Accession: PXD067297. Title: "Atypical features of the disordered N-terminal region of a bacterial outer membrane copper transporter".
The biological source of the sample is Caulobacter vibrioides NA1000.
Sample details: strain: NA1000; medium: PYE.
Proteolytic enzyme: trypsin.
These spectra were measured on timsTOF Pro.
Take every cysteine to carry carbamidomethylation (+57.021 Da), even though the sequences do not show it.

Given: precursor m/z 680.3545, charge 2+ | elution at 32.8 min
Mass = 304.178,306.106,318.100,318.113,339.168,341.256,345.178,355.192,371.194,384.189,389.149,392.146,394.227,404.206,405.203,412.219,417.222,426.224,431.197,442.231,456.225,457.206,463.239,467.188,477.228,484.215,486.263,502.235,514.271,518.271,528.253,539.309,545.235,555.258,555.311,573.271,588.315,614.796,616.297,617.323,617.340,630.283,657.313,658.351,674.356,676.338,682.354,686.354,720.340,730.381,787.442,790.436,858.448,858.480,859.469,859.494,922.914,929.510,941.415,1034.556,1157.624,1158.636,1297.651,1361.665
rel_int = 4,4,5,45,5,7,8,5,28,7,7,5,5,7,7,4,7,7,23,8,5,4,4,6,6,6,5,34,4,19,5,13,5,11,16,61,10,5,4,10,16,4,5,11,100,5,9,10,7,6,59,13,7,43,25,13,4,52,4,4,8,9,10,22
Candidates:
#1 MADIAAIGVTNQR | 0.99
Chemical formula: C56H98N18O19S | Calculated mass: 1358.6976 Da | Precursor mass error: -2.3 ppm | Matched intensity: 61% | Bonds covered: 9 of 12 | Species: Caulobacter vibrioides | Measured neutral mass: 1358.694 Da | Order not shown by the fragments: M1-A2, N11-R13
Peaks accounted for: 318.11 b3 | 371.19 int. ADIA | 394.23 y7^2 | 417.22 y3 | 431.20 b4 | 484.22 b5-H2O | 502.24 b5 | 518.27 y4 | 555.26 b6-H2O | 573.27 b6 | 617.34 y5 | 674.36 y6 | 686.35 b7 | 787.44 y7 | 858.48 y8 | 929.51 y9 | 1157.62 y11 | 1158.64 y11 M+1